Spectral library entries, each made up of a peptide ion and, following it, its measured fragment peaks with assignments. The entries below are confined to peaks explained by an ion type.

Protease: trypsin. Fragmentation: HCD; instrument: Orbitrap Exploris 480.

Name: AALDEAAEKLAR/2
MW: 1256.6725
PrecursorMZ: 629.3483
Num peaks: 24
115.087 22 a2
143.082 31 b2
175.120 21 y1
229.119 19 internal LD
246.157 11 y2
256.167 9 b3
344.211 9 y6 2+
359.243 12 y3
371.193 15 b4
379.732 13 y7 2+
435.250 10 y8-H2O 2+
444.257 23 y8 2+
487.336 16 y4
501.765 34 y9 2+
558.311 79 y10 2+
593.828 28 y11 2+
616.383 23 y5
620.336 10 p-H2O 2+
687.419 52 y6
758.456 65 y7
887.497 57 y8
984.514 9 y9-H2O
1002.526 100 y9
1115.609 28 y10
Assignment confidence: confident

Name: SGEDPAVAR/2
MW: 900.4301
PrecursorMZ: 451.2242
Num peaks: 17
102.055 16 imm. E
117.066 9 a2
145.061 19 b2
158.092 7 y1-NH3
175.119 28 y1
187.072 7 internal GE
245.078 8 internal ED
246.156 6 y2
257.163 19 y5 2+
274.104 12 b3
302.097 7 internal GED
389.130 11 b4
416.261 9 y4
513.315 100 y5
628.342 27 y6
757.380 9 y7
814.406 7 y8
Assignment confidence: confident

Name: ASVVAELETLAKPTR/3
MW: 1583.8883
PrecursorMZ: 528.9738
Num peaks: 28
131.082 26 a2
143.118 17 internal VA-CO
159.078 33 b2
159.115 27 internal SV-CO
171.115 28 internal VA
171.151 38 internal VV-CO
173.094 16 internal AE-CO
187.108 16 internal SV
199.146 18 internal VV
200.142 14 internal AK
201.089 40 internal AE
240.136 100 b3-H2O
243.135 17 internal EL
258.147 30 b3
300.158 19 internal VAE
373.223 65 y3
458.268 13 y8 2+
501.317 47 y4
514.810 47 y9 2+
570.825 13 y10-NH3 2+
572.355 83 y5
579.336 34 y10 2+
614.853 83 y11 2+
664.383 31 y12 2+
685.442 45 y6
786.491 67 y7
915.521 52 y8
1028.625 21 y9
Assignment confidence: confident